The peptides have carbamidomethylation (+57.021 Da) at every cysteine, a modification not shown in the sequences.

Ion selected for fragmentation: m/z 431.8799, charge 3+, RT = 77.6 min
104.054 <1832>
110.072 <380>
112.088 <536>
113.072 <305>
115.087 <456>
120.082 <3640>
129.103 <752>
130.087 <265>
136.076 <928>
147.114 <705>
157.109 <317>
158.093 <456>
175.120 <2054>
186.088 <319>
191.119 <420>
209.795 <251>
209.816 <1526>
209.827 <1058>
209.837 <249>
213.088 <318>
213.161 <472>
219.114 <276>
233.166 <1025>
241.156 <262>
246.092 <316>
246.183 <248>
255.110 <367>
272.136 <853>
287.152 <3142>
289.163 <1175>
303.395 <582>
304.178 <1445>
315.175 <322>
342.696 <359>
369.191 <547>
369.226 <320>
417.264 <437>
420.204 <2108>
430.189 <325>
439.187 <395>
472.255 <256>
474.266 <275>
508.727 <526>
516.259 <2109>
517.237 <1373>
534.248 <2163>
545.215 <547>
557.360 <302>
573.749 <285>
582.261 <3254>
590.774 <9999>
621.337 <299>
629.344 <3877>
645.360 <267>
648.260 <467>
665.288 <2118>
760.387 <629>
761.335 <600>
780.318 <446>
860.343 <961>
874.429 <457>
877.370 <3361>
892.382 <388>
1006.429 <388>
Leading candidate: IFRPDMNMNR (confident, 99%)
PTMs: none; Elemental formula: C54H88N18O15S2; Mass error: +4.7 ppm; Matched intensity: 74%; Backbone bonds with an ion: 9 of 9; Protein match: Branched-chain-amino-acid aminotransferase (Bcat, Q9VYD5); Taxon: Drosophila melanogaster; Neutral mass: 1292.618 Da
Peak assignments:
- y9++, 590.774
- b5, 629.344
- immonium F, 120.082
- y7, 877.370
- y9-NH3++, 582.261
- y4, 534.248
- y5, 665.288
- FRPD internal, 516.259
- y3, 420.204
- y1, 175.120
- immonium M, 104.054
- FR internal, 304.178
- y8++, 517.237
- y2, 289.163
- a2, 233.166
- y7-NH3, 860.343
- y2-NH3, 272.136
- b6, 760.387
- RPD internal, 369.191
- immonium R-NH3, 112.088
- y8-NH3++, 508.727
- y5-NH3, 648.260
- b7, 874.429
- y1-NH3, 158.093
- y6, 780.318
- b3, 417.264
- y7++, 439.187
- b5++, 315.175
- PD internal, 213.088
- y1-H2O, 157.109
- MN internal, 246.092

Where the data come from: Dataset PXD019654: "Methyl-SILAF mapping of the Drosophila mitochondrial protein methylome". Source species: Drosophila melanogaster. The proteins underwent trypsin digestion. Precursor fragmentation: HCD.